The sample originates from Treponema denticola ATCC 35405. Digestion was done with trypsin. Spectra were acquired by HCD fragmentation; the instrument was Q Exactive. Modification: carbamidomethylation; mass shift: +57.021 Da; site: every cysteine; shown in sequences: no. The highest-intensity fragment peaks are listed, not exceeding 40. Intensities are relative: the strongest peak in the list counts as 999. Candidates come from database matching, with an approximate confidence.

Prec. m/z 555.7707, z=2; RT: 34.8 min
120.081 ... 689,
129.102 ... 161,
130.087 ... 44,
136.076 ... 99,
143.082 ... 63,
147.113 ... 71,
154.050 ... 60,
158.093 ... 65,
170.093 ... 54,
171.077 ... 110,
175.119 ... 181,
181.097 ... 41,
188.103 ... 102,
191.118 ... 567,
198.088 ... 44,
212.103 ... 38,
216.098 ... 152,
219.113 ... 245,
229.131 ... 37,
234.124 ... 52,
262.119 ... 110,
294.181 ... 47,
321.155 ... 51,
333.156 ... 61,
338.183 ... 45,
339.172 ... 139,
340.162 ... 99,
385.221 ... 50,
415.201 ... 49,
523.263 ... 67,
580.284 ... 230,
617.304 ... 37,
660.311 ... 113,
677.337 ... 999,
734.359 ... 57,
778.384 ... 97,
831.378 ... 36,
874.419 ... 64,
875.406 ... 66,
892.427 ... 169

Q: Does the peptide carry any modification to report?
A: No, nothing to report.

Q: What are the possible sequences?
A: AFNTPGGQYR
Reliability: 99%

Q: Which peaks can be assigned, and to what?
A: 175.12 = y1 +R; 338.18 = y2 +Y; 523.26 = y4 +GQ; 580.28 = y5 +G; 677.34 = y6 +P; 339.17 = y6^2; 778.38 = y7 +T; 892.43 = y8 +N; 219.11 = b2 +AF; 333.16 = b3 +N; 158.09 = y1-NH3; 321.16 = y2-NH3; 660.31 = y6-NH3; 874.42 = y8-H2O; 875.41 = y8-NH3; 191.12 = a2; 188.10 = internal-NT-CO; 198.09 = internal-NT-H2O; 212.10 = internal-PGG; 216.10 = internal-NT; 234.12 = internal-FN-CO; 262.12 = internal-FN; 340.16 = internal-PGGQ; 120.08 = imm(F); 136.08 = imm(Y)

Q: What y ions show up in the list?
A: y1, y2, y4, y5, y6, y7 and y8.

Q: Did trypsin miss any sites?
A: Zero.

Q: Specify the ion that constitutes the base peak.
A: The m/z 677.337 peak is y6, meaning the last 6 residues (PGGQYR), charge 1+.

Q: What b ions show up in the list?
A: b2 and b3.